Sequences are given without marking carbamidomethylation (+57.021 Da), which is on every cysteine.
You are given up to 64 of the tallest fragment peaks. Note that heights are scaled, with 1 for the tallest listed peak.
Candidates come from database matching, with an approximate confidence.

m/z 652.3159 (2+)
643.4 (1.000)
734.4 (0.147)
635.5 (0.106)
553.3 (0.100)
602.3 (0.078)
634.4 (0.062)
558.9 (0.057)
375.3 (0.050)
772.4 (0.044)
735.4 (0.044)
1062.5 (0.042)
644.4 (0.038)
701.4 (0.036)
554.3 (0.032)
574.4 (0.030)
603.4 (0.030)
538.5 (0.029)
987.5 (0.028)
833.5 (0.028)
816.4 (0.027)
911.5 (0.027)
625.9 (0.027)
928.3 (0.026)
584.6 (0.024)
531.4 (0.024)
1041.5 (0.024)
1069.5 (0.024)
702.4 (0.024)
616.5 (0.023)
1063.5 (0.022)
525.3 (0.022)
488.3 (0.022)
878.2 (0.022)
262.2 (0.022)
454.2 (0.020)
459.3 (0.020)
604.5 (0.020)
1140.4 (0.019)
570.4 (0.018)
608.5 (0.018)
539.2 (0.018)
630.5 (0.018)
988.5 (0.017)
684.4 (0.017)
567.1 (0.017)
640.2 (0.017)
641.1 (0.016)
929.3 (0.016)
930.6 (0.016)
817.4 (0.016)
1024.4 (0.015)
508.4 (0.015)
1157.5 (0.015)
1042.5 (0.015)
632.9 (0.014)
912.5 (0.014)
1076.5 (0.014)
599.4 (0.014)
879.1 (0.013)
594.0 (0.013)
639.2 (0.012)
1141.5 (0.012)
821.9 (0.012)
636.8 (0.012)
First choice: QIDNVCDQLAK (0.98)
PTMs: only the fixed ones; Chemical formula: C53H90N16O20S; Calculated mass: 1302.6238 Da; Precursor mass error: -5.0 ppm; Explained intensity: 54%; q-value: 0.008; Protein: Palmitoyl-protein thioesterase 1 (A0A8W8JR52); Taxon: Magallana gigas; Neutral mass: 1302.617 Da; Order taken from the database: Q1-I2, D3-N4, D7-K11
Marked peaks:
454.2: b4-NH3
553.3: b5-NH3
554.3: b5-NH3 isotope
574.4: y5
643.4: parent-H2O^2+
734.4: y6
735.4: y6 isotope
816.4: y7-NH3
817.4: y7-NH3 isotope
833.5: y7
1062.5: y9
1063.5: y9 isotope
1069.5: b9-NH3

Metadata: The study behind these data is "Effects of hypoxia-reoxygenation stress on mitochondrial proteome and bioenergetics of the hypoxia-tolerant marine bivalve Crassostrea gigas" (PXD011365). organism=Magallana gigas. Sample conditions: material: gill mitochondria; extract: phosphoprotein-enriched mitochondrial proteins. Enzyme: trypsin. Peptide fragmentation: CID. Fragment masses are of low resolution, good to about 0.5 m/z.